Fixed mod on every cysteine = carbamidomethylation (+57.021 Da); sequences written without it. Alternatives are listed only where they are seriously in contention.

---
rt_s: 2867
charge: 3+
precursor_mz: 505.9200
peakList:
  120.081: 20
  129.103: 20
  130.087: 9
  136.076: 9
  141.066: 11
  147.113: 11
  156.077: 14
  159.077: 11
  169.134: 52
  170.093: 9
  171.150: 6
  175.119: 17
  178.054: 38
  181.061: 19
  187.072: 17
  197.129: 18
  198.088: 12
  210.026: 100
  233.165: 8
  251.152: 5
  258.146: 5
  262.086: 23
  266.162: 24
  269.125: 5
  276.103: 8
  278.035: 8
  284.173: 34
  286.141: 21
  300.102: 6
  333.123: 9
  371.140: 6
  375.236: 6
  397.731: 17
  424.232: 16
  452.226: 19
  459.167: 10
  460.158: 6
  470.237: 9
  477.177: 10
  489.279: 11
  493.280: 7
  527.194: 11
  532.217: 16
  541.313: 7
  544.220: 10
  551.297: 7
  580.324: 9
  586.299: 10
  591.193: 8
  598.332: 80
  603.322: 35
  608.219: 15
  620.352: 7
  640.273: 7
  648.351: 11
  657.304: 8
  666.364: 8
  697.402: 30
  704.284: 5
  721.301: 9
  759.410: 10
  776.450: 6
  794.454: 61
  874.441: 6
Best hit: ADVVADAN[+0.9840]GVNNTVR, 90%
Modified residues: deamidation on N8
Elemental formula: C61H102N20O25
Calculated mass: 1514.7325 Da
Error: +3.7 ppm
Share of listed intensity explained: 14%
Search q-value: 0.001
Measured neutral mass: 1514.738 Da
Assignments: a2 159.077 | y1 175.119 | b2 187.072 | a3 258.146 | b3 286.141 | y3 375.236 | y4 489.279 | y5-17 586.299 | y5 603.322 | y7 759.410 | y8 874.441

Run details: Sample details: organism: Clostridium kluyveri-dominated enrichment culture; material: cell pellet; medium: mineral medium. Protease for the digest: trypsin. Spectra from Q Exactive, fragmentation method HCD.